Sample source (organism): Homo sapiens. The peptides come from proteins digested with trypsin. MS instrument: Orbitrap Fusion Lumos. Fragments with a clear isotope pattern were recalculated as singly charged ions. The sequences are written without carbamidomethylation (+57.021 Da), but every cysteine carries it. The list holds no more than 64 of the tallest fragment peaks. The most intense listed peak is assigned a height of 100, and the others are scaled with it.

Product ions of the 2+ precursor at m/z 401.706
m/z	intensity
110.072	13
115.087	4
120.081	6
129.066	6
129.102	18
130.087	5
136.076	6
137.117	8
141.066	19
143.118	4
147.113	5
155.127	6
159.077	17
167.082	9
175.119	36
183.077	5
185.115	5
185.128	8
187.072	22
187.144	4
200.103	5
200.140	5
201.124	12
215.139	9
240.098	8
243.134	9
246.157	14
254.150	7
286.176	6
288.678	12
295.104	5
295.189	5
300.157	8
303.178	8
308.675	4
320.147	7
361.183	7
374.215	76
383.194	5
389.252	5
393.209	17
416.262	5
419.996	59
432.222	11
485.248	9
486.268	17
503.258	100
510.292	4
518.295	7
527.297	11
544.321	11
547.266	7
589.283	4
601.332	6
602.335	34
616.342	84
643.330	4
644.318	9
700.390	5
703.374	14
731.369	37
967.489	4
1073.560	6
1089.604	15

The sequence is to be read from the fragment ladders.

For the precursor at m/z 401.706 in charge state 2+, the neutral mass is 801.397 Da.

y ladder, read from the C-terminal end, beginning with water plus a proton (19.018):
y1 175.119: +156.101 = R
y2 303.178: +128.059 = Q
y3 374.215: +71.037 = A
y4 503.258: +129.043 = E
y5 616.342: +113.084 = L/I
y6 731.369: +115.027 = D
Intact peptide (MH+) less the final y ion: 71.04 = A

Series: b; read from: N-terminus; start: a proton (1.007):
b? 187.072: +186.065 = a gap consistent with W, or A + D, or E + G
b? 300.157: +113.085 = L/I

The matching peptide is ADLEAQR; 801.398 Da is its calculated mass. The masses do not tell L from I, so that choice is not read from the ladders.

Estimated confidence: 0.99
Fragment assignments:
- 159.077: a2
- 175.119: y1
- 187.072: b2
- 200.103: internal AQ
- 215.139: internal LE-CO
- 243.134: internal LE
- 300.157: b3
- 303.178: y2
- 308.675: y5++
- 374.215: y3
- 485.248: y4-H2O
- 503.258: y4
- 616.342: y5
- 731.369: y6